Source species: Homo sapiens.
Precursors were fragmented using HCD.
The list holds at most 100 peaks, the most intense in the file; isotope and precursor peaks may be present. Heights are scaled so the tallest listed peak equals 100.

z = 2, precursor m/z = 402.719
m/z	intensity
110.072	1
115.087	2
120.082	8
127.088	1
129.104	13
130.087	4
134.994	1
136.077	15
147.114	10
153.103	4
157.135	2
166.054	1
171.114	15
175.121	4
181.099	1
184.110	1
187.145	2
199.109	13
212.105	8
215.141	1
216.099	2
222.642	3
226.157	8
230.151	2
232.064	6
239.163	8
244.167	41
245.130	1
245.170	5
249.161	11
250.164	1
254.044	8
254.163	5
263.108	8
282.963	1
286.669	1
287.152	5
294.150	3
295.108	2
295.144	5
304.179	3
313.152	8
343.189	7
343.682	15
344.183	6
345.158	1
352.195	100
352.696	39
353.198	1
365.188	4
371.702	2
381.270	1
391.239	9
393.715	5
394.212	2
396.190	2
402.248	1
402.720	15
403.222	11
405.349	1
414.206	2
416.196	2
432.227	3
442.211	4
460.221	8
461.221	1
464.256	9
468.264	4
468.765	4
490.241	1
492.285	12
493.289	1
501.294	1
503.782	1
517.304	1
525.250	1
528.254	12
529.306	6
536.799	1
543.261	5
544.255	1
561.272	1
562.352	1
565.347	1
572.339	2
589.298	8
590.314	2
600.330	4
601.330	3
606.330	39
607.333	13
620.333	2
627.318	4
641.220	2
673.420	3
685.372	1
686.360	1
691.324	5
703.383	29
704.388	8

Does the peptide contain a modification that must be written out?
Modifications to report: none.

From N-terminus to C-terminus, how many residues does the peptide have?
It contains 7 residues.

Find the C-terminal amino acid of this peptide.
Lysine, i.e. K.

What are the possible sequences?
1. TPNTFPK: 0.99

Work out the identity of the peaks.
ion	m/z
y6++	352.195
y2+	244.167
y6++ isotope	352.696
y5+	606.330
y6+	703.383
y6-NH3++	343.682
a2+	171.114
precursor++	402.720
y5+ isotope	607.333
y1-H2O+	129.104
b2+	199.109
y4+	492.285
precursor++ isotope	403.222
y1+	147.114
y3+	391.239
b3+	313.152
y5-NH3+	589.298
y6+ isotope	704.388
int(PN)	212.105
int(PNTF)	460.221
y2-H2O+	226.157
Imm-F	120.082
y6-H2O++	343.189
y6-NH3++ isotope	344.183
precursor-H2O++	393.715
y2+ isotope	245.170
b5-H2O+	543.261
b3-H2O+	295.144
y1-NH3+	130.087
b4-H2O+	396.190
int(NT)	216.099
b4+	414.206
int(PNTF) isotope	461.221
b2-H2O+	181.099
y6++ 2nd isotope	353.198
y6-NH3+	686.360
y4+ isotope	493.289
int(PN-CO)	184.110
y6-H2O+	685.372
int(FP)	245.130
b5+	561.272